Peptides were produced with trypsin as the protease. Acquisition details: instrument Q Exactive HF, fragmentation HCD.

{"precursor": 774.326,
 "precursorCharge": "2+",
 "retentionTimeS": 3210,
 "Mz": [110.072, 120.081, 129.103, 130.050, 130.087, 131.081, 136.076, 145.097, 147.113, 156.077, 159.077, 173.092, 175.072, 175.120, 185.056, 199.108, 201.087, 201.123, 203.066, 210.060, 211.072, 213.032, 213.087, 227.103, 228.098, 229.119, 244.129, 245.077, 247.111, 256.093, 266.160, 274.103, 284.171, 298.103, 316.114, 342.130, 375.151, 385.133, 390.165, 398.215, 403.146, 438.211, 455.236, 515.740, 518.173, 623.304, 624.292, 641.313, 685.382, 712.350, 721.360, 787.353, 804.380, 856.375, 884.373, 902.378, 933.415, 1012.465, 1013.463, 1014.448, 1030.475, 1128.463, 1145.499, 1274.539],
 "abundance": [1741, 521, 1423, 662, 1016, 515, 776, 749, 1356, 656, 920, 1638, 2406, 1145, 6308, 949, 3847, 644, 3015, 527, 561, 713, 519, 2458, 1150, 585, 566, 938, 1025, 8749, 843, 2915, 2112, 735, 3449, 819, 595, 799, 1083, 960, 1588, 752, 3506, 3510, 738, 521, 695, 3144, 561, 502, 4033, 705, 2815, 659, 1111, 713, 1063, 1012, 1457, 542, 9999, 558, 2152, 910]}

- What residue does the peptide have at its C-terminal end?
  K, lysine.

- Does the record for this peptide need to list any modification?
  No, none to report.

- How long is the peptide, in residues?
  It has 13 residues.

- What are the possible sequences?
  1. DSAEDPEYWGNHK (99%)

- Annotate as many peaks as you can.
  1030.475: y8
256.093: b3-H2O
185.056: b2-H2O
201.087: AE internal
515.740: y8^2
455.236: y4
316.114: AED internal
641.313: y5
203.066: b2
274.103: b3
804.380: y6
227.103: PE internal
175.072: a2
1145.499: y9
284.171: y2
110.072: immonium H
173.092: AE-CO internal
403.146: b4
129.103: y1-H2O
147.113: y1
390.165: PEY internal
933.415: y7
130.087: y1-NH3
1012.465: y8-H2O
398.215: y3
199.108: PE-CO internal
245.077: ED internal
159.077: SA internal
1274.539: y10
266.160: y2-H2O
342.130: EDP internal
385.133: b4-H2O
136.076: immonium Y
438.211: y4-NH3
518.173: b5
298.103: AED-H2O internal
787.353: y6-NH3
624.292: y5-NH3
375.151: a4
1128.463: y9-NH3
213.087: DP internal
131.081: SA-CO internal

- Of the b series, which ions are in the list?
  b2, b3, b4 and b5.

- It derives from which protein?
  Probable NADH dehydrogenase [ubiquinone] 1 beta subcomplex subunit 2, mitochondrial (ndub-2, Q20412, Caenorhabditis elegans), residues 141 to 153.

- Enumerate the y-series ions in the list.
  y1, y2, y3, y4, y5, y6, y7, y8, y9 and y10.

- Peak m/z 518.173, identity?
  Peak at m/z 518.173, assigned b5: the first 5 residues (DSAED), charge 1+.